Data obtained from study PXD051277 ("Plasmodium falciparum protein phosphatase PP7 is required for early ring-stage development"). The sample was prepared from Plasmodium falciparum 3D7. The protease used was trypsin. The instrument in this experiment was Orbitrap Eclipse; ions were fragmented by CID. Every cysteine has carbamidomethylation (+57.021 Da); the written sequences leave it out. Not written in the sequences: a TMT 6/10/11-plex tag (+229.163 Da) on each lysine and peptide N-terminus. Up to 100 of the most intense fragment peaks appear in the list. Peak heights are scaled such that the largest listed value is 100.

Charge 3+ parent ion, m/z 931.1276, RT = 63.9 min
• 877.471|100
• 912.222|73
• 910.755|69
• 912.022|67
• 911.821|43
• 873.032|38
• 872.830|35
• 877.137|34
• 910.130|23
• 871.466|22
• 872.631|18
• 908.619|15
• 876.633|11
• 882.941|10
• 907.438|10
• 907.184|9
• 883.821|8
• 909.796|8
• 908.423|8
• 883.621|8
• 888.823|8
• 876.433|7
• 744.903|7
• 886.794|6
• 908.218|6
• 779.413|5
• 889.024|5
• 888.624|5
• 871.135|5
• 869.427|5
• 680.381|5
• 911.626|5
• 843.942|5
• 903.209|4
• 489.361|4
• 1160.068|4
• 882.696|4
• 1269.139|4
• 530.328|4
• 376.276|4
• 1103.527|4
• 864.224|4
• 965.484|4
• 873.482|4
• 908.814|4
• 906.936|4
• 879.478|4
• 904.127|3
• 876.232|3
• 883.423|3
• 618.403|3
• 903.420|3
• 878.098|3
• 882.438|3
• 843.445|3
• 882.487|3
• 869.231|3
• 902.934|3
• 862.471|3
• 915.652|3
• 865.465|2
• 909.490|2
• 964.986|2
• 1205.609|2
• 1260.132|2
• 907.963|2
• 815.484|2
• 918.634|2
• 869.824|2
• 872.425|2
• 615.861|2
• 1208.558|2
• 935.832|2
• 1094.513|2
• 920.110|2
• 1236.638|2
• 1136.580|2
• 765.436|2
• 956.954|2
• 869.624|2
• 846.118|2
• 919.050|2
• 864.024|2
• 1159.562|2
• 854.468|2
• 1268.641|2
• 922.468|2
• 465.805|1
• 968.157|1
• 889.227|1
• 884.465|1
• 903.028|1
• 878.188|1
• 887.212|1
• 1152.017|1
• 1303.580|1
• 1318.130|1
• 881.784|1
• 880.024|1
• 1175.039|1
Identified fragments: 376.276 [y1] | 465.805 [b4++] | 489.361 [y2] | 530.328 [b5++] | 615.861 [b7++] | 618.403 [y3] | 680.381 [b8++] | 744.903 [b9++] | 765.436 [y4] | 779.413 [b10-H3PO4++] | 815.484 [y5-CH4SO] | 843.445 [b11-H3PO4++] | 843.942 [b11-H3PO4++ M+1] | 879.478 [y5] | 883.423 [b11-H2O++] | 907.963 [b12-H3PO4++] | 909.796 [precursor-CH4SO+++] | 910.130 [precursor-CH4SO+++ M+1] | 956.954 [b12++] | 964.986 [b13-H3PO4++] | 965.484 [b13-H3PO4++ M+1] | 1136.580 [y7] | 1152.017 [b15++] | 1159.562 [b16-H3PO4++] | 1160.068 [b16-H3PO4++ M+1] | 1205.609 [y8-H3PO4] | 1208.558 [b16++] | 1303.580 [y8]
Match: TIKEEGNEES(+79.97)QENM(+15.99)ELK (confidence 90%)
Calculated mass: 2790.3603 Da
Precursor mass error: +0.2 ppm
Explained intensity: 13%
Bond coverage: 11 of 16
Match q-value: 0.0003
Protein: U4/U6.U5 tri-snRNP-associated protein 2, putative (PF3D7_1317000, Q8I6Z8)
Location: 393-409
Neutral mass: 2790.361 Da